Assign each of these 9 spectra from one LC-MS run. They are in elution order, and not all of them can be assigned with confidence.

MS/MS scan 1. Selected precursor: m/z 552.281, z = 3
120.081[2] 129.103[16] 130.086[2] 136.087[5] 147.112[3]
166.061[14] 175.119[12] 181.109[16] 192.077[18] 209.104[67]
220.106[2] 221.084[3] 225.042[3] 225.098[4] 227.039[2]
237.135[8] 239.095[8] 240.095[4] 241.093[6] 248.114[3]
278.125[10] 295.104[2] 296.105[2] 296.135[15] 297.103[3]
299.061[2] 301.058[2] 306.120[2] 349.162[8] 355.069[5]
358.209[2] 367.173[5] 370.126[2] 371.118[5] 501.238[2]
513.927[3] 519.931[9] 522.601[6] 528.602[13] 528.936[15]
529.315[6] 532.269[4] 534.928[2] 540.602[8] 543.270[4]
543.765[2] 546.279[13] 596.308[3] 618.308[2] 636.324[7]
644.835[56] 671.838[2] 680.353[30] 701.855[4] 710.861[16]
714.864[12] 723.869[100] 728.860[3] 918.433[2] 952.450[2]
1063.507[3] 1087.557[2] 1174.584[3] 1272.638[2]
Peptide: AHSAPSSGTSSRPGSIR (confidence 0.90)
Explained peaks: 175.119 (y1), 529.315 (y5), 596.308 (y12 2+), 644.835 (y13 2+), 680.353 (y14 2+), 723.869 (y15 2+), 528.602 (y16 3+), 209.104 (b2), 296.135 (b3), 367.173 (b4), 358.209 (y3-NH3), 1087.557 (y11-NH3), 1174.584 (y12-NH3), 636.324 (y13-NH3 2+), 671.838 (y14-NH3 2+), 714.864 (y15-H2O 2+), 278.125 (b3-H2O), 349.162 (b4-H2O), 181.109 (a2), 546.279 (parent-H2O 3+), 225.098 (int. HS), 528.936 (y16 3+ 13C)

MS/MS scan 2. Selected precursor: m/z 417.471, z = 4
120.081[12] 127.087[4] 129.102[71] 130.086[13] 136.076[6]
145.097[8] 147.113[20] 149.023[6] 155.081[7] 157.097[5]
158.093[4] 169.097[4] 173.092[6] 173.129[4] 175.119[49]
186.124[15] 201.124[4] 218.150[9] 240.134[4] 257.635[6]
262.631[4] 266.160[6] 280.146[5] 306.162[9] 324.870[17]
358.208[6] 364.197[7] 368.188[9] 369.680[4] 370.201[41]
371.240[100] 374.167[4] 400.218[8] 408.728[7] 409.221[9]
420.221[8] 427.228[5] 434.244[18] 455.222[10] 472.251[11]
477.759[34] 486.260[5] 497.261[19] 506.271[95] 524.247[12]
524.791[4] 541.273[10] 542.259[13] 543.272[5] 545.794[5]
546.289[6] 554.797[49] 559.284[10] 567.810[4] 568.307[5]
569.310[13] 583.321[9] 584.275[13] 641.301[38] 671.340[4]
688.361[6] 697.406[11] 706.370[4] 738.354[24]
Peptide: GKTANSPGSGARPDPVR (confidence 0.99)
Explained peaks: 175.119 (y1), 371.240 (y3), 583.321 (y5), 434.244 (y8 2+), 477.759 (y9 2+), 506.271 (y10 2+), 554.797 (y11 2+), 370.201 (y11 3+), 186.124 (b2), 358.208 (b4), 472.251 (b5), 559.284 (b6), 280.146 (b6 2+), 158.093 (y1-NH3), 497.261 (y10-H2O 2+), 545.794 (y11-H2O 2+), 546.289 (y11-NH3 2+), 169.097 (b2-NH3), 455.222 (b5-NH3), 541.273 (b6-H2O), 542.259 (b6-NH3), 127.087 (int. PG-CO), 145.097 (int. TA-CO), 155.081 (int. PG), 173.092 (int. TA), 374.167 (int. TANS)

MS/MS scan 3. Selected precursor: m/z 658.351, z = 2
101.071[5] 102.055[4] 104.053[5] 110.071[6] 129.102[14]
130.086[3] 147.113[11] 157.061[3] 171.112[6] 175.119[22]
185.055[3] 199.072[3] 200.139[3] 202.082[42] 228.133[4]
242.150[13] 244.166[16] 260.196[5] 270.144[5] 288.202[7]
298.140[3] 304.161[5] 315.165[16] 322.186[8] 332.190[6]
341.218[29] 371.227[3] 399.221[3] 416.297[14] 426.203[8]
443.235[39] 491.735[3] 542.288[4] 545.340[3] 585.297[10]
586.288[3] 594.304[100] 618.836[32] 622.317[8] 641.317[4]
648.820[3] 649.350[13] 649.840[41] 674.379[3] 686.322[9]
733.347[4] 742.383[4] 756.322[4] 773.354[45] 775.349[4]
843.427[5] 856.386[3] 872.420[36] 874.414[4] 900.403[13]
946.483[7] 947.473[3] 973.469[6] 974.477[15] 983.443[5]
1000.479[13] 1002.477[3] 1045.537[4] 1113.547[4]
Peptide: TVTWPEEGKLR (confidence 0.40); NRELEEELRK (confidence 0.15)
The fragments do not clearly separate these candidates.
Explained peaks under the best match: 175.119 (y1), 288.202 (y2), 416.297 (y3), 585.297 (b5), 900.403 (b8), 649.350 (parent-H2O 2+), 649.840 (parent-NH3 2+), 102.055 (E immonium)

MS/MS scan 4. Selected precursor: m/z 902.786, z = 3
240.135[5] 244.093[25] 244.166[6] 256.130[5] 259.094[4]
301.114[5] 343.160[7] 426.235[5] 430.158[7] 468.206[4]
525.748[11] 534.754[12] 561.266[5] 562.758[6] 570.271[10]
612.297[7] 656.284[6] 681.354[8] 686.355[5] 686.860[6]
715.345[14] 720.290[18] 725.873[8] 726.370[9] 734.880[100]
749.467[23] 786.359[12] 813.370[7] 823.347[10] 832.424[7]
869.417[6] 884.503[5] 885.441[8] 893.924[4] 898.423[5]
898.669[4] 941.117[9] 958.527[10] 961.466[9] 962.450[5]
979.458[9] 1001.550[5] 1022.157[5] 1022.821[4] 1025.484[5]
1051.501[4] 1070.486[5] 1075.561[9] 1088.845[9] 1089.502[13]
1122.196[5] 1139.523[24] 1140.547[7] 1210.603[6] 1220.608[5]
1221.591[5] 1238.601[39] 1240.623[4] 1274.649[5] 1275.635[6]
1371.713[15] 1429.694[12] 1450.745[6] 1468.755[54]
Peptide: GNEEKPASPSAAVPPGTDHDPHGLVVK (confidence 0.90)
Explained peaks: 749.467 (y7), 1001.550 (y9), 1274.649 (y12), 1371.713 (y13), 686.355 (y13 2+), 1468.755 (y14), 734.880 (y14 2+), 301.114 (b3), 430.158 (b4), 813.370 (b8), 534.754 (b11 2+), 1139.523 (b12), 570.271 (b12 2+), 1238.601 (b13), 979.458 (b20 2+), 1450.745 (y14-H2O), 725.873 (y14-H2O 2+), 726.370 (y14-NH3 2+), 525.748 (b11-H2O 2+), 561.266 (b12-H2O 2+), 1220.608 (b13-H2O), 1221.591 (b13-NH3), 1210.603 (a13), 244.093 (int. NE), 256.130 (int. PAS), 259.094 (int. EE), 343.160 (int. ASPS), 426.235 (int. EKPA), 468.206 (int. PPGTD), 686.860 (y13 2+ 13C)

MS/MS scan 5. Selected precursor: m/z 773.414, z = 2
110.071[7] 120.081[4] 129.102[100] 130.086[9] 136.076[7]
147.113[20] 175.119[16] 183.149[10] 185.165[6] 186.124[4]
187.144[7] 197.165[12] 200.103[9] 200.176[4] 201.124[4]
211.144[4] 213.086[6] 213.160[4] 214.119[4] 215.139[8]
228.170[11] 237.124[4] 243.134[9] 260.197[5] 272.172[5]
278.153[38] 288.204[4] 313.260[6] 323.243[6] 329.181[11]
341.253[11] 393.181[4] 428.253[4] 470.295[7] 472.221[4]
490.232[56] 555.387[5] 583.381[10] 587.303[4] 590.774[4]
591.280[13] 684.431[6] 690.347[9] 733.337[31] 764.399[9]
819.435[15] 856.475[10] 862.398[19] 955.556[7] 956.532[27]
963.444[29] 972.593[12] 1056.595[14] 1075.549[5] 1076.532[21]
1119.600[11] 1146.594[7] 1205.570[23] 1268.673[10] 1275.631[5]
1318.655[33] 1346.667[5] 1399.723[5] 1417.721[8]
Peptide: KVIELTGDVTPDMK (confidence 0.99)
Explained peaks: 147.113 (y1), 278.153 (y2), 393.181 (y3), 490.232 (y4), 591.280 (y5), 690.347 (y6), 862.398 (y8), 963.444 (y9), 1076.532 (y10), 1205.570 (y11), 1318.655 (y12), 1417.721 (y13), 228.170 (b2), 341.253 (b3), 470.295 (b4), 583.381 (b5), 684.431 (b6), 856.475 (b8), 1056.595 (b10), 1268.673 (b12), 1399.723 (b13), 129.102 (y1-H2O), 130.086 (y1-NH3), 472.221 (y4-H2O), 211.144 (b2-NH3), 323.243 (b3-H2O), 200.176 (a2), 313.260 (a3), 555.387 (a5), 185.165 (int. VI-CO), 187.144 (int. LT-CO), 201.124 (int. VT), 213.086 (int. PD), 213.160 (int. VI), 215.139 (int. LT), 243.134 (int. IE)

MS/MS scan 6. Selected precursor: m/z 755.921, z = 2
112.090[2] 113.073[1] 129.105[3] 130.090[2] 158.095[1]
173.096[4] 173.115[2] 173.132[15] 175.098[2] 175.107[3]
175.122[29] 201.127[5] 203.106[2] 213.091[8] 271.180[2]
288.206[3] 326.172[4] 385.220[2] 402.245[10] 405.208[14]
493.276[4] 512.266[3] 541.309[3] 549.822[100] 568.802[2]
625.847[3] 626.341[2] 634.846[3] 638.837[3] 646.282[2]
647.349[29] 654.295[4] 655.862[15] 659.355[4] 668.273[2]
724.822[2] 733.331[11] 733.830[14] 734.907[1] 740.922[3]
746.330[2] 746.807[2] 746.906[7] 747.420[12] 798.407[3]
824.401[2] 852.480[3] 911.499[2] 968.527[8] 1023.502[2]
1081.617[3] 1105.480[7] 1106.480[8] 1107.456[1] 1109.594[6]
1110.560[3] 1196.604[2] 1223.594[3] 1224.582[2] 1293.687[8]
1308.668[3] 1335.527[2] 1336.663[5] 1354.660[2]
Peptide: SLPDLGLRQENIR (confidence 0.99)
Explained peaks: 175.122 (y1), 288.206 (y2), 402.245 (y3), 659.355 (y5), 493.276 (y8 2+), 549.822 (y9 2+), 655.862 (y11 2+), 201.127 (b2), 852.480 (b8), 1109.594 (b10), 158.095 (y1-NH3), 271.180 (y2-NH3), 385.220 (y3-NH3), 798.407 (y6-NH3), 911.499 (y7-NH3), 968.527 (y8-NH3), 1081.617 (y9-NH3), 541.309 (y9-NH3 2+), 1293.687 (y11-NH3), 647.349 (y11-NH3 2+), 746.906 (parent-H2O 2+), 747.420 (parent-NH3 2+), 326.172 (int. LPD)

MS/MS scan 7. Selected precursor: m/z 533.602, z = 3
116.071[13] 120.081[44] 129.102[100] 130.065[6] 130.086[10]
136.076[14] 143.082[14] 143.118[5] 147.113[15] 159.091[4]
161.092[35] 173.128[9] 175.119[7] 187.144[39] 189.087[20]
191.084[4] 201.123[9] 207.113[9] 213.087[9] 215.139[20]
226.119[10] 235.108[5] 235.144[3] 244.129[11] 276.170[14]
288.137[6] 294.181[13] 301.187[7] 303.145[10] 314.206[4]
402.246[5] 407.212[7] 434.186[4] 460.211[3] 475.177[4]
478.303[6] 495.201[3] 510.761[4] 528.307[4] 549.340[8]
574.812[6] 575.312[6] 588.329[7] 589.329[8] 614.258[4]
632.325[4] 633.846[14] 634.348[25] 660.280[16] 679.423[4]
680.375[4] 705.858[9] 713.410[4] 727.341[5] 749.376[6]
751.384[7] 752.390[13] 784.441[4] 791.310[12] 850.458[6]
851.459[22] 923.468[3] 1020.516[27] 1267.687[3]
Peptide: TSFDKPDQMAALFK (confidence 0.99)
Explained peaks: 147.113 (y1), 294.181 (y2), 478.303 (y4), 549.340 (y5), 680.375 (y6), 923.468 (y8), 1020.516 (y9), 510.761 (y9 2+), 574.812 (y10 2+), 632.325 (y11 2+), 705.858 (y12 2+), 749.376 (y13 2+), 189.087 (b2), 460.211 (b8 2+), 129.102 (y1-H2O), 130.086 (y1-NH3), 276.170 (y2-H2O), 161.092 (a2), 614.258 (int. PDQMAA), 120.081 (F immonium), 575.312 (y10 2+ 13C)

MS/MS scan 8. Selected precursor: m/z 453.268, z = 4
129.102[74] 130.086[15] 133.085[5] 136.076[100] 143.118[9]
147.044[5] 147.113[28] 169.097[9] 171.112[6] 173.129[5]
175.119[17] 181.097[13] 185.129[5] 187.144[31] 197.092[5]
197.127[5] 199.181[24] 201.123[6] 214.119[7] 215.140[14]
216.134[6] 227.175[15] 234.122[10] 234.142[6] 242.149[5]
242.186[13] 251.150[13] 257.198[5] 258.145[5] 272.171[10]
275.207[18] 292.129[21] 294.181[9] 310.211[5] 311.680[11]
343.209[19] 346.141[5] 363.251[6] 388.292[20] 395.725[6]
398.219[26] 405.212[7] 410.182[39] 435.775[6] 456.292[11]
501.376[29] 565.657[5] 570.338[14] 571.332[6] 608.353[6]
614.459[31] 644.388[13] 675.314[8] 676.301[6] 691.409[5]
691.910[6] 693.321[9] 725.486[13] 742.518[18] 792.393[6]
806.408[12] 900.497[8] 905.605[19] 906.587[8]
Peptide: VNSKFDTIYQILLKK (confidence 0.99)
Explained peaks: 147.113 (y1), 275.207 (y2), 388.292 (y3), 501.376 (y4), 614.459 (y5), 742.518 (y6), 691.409 (y11 2+), 214.119 (b2), 792.393 (b7), 129.102 (y1-H2O), 130.086 (y1-NH3), 257.198 (y2-H2O), 725.486 (y6-NH3), 363.251 (y6-NH3 2+), 197.092 (b2-NH3), 405.212 (int. IYQ), 136.076 (Y immonium), 691.910 (y11 2+ 13C)

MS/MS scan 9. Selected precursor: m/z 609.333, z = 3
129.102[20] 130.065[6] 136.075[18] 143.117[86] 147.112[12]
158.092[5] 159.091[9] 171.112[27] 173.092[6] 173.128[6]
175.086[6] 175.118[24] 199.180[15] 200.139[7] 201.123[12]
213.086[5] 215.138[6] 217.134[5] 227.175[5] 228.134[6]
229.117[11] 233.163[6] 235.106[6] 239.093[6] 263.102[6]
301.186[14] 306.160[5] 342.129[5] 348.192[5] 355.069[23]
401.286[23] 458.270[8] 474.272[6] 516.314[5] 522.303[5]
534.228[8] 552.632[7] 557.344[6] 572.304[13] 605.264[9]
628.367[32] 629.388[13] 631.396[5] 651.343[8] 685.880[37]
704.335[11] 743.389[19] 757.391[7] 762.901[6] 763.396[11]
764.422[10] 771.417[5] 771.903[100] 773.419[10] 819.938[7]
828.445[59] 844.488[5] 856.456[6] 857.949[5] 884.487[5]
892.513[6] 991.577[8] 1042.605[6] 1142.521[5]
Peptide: VAVATLTHEQM(ox)IDLLR (confidence 0.90)
Explained peaks: 175.118 (y1), 401.286 (y3), 516.314 (y4), 743.389 (y12 2+), 828.445 (y14 2+), 552.632 (y14 3+), 171.112 (b2), 158.092 (y1-NH3), 143.117 (a2)

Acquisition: Species listed for the study: Homo sapiens and Mus musculus. Proteins were cut into peptides with trypsin. Instrument = Q Exactive.